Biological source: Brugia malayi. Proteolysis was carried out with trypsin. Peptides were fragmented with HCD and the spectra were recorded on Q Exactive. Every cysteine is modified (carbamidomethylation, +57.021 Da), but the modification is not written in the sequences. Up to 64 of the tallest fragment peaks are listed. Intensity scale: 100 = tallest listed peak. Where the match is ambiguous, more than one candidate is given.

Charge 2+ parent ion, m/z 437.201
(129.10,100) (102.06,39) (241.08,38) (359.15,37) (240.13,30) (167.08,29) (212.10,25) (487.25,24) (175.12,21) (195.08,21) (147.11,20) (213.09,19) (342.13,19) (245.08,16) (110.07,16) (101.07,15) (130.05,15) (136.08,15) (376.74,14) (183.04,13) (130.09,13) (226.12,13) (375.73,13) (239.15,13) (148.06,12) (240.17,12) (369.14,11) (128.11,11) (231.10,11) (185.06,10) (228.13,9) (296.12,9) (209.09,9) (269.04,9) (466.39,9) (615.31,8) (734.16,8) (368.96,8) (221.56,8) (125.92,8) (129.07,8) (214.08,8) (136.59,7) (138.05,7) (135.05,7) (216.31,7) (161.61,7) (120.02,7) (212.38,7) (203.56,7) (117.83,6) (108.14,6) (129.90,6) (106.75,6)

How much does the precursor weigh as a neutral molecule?
In daltons, 872.387, from (m/z − 1.00728) × 2.

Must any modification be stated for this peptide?
No modifications to list.

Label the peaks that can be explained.
* 102.06 = a1+
* 241.08 = b2-H2O+
* 359.15 = y3+
* 487.25 = y4+
* 342.13 = y3-NH3+
* 245.08 = y2-NH3+
* 101.07 = imm Q
* 130.05 = y1-H2O+
* 148.06 = y1+
* 369.14 = b3-H2O+
* 231.10 = a2+
* 615.31 = y5+

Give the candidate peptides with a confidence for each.
1. EEQKPNE [0.90]

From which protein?
14-3-3-like protein 2, putative (bma-ftt-2.1, A0A0K0JZS8), residues 325 to 331 (not unique: other genes encoding it, 3).

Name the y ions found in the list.
y1, y3, y4 and y5.

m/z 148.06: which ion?
The peak at m/z 148.06 is the ion y1+, which here means the last residue (E), charge 1+.

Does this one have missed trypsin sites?
No.